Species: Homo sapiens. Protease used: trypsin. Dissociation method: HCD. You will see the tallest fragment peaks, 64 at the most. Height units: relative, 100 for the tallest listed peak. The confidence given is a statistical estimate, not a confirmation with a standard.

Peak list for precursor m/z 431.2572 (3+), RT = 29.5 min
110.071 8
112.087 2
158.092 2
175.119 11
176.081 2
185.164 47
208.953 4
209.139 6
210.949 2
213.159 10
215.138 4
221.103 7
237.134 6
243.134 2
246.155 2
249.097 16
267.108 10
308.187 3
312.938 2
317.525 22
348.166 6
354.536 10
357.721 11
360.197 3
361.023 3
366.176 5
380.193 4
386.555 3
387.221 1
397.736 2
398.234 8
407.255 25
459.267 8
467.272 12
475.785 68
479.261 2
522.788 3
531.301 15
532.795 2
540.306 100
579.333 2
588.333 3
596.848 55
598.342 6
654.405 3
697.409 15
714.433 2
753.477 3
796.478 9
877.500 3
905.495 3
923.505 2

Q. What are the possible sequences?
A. VLEHVVRVNAR
Confidence: firm, 99%
Also possible: nothing close

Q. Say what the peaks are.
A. imm. H 110.07 | imm. R-NH3 112.09 | y1-NH3 158.09 | y1 175.12 | a2 185.16 | internal HV-CO 209.14 | b2 213.16 | internal LE-CO 215.14 | internal HV 237.13 | internal LE 243.13 | y2 246.16 | internal EH-H2O 249.10 | internal EH 267.11 | y5^2 308.19 | y8^3 317.53 | internal EHV-H2O 348.17 | y6^2 357.72 | y3 360.20 | internal EHV 366.18 | internal LEH 380.19 | y10^3 398.23 | y7^2 407.26 | y4 459.27 | y8-NH3^2 467.27 | y8^2 475.79 | b4 479.26 | y9-H2O^2 531.30 | y9^2 540.31 | y10-NH3^2 588.33 | y10^2 596.85 | y5-NH3 598.34 | y6-NH3 697.41 | y6 714.43 | y7-NH3 796.48